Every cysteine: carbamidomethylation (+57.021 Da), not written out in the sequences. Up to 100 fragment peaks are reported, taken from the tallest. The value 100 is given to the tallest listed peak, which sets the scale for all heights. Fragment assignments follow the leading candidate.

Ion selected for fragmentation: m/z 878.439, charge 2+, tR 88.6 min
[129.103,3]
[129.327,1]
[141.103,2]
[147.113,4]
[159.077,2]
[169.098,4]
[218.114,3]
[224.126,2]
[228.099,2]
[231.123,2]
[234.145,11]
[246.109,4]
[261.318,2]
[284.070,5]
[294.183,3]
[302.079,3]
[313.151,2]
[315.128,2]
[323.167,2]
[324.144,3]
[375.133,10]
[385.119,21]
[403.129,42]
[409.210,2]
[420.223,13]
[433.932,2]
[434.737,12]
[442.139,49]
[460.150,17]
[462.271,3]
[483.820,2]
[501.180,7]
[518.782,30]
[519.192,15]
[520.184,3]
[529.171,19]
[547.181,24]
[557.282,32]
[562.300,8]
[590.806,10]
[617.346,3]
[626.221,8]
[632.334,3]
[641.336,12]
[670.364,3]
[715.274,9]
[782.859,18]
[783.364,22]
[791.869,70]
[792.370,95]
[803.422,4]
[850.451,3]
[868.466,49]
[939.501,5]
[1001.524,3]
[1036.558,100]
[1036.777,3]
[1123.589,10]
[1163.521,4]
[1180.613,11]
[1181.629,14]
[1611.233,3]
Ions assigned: y1 147.113, y2 234.145, y3 420.223, y4 557.282, y5 670.364, y7 868.466, y8 939.501, y9 1036.558, y9++ 518.782, y10 1123.589, y10++ 562.300, y11 1180.613, y11++ 590.806, y12++ 641.336, y1-H2O 129.103, y7-H2O 850.451, y15-NH3++ 791.869, PA-CO internal 141.103, SA internal 159.077, PA internal 169.098, TGS-H2O internal 228.099, TGS internal 246.109, GSPA internal 313.151, HW internal 324.144, y15-NH3++ iso1 792.370
Peptide: RCSATGSPAPTIHWSK, 90%
Mods: only the fixed ones | Formula: C75H118N24O23S | Monoisotopic mass: 1754.8522 Da | Intensity explained: 59% | Backbone bonds with an ion: 11 of 15 | Source protein: Basement membrane-specific heparan sulfate proteoglycan core protein (HSPG2, P98160) | Residues: 3232-3247 | Protein's organism: Homo sapiens | Stretches of unproven order: R1-A4, P10-T11

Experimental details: Species: Homo sapiens. Sample conditions: strain: OVCAR433; material: exosomes from cell culture; health: epithelial ovarian cancer; method: Q Exactive LC-MS/MS. The data were collected using HCD fragmentation.